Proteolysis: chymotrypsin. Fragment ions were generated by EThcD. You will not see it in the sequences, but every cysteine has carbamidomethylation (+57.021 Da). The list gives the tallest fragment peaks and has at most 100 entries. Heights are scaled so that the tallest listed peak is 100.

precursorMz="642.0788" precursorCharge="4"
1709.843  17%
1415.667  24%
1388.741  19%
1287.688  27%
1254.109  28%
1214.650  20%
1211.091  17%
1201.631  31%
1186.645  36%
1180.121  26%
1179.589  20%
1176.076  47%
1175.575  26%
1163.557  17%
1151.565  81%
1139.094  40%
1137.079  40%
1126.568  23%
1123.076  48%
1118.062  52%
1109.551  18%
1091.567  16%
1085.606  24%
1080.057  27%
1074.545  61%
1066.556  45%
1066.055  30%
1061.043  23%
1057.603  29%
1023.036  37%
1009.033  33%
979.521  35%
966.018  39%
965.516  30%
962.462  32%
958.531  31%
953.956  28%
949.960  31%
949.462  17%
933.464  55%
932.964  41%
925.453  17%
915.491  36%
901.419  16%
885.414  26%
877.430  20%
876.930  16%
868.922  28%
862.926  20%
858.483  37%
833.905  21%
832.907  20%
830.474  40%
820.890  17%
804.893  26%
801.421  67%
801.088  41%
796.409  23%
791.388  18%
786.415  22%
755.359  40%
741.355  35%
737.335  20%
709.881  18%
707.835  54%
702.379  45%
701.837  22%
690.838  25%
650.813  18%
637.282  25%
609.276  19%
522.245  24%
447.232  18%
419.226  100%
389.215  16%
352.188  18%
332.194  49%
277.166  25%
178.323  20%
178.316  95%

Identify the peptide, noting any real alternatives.
#1 KADGTPITQGVETTQPFKQNNKY - 98%

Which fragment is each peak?
522.25 → z(4)
741.36 → z(12)^2
1118.06 → z(20)^2
1175.58 → z(21)^2
1211.09 → z(22)^2
332.19 → c(3)
389.22 → c(4)
1085.61 → c(11)
1214.65 → c(12)
1023.04 → c(19)^2
1080.06 → c(20)^2
1137.08 → c(21)^2
801.09 → c(22)^3
932.96 → y(16)-H2O^2
933.46 → y(16)-NH3^2
1179.59 → b(12)-H2O
801.42 → c(22)^3+i
1176.08 → z(21)^2+i

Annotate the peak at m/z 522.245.
For m/z 522.245, the assignment is z(4): the last 4 residues (NNKY), charge 1+.

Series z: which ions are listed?
z4, z12, z20, z21 and z22.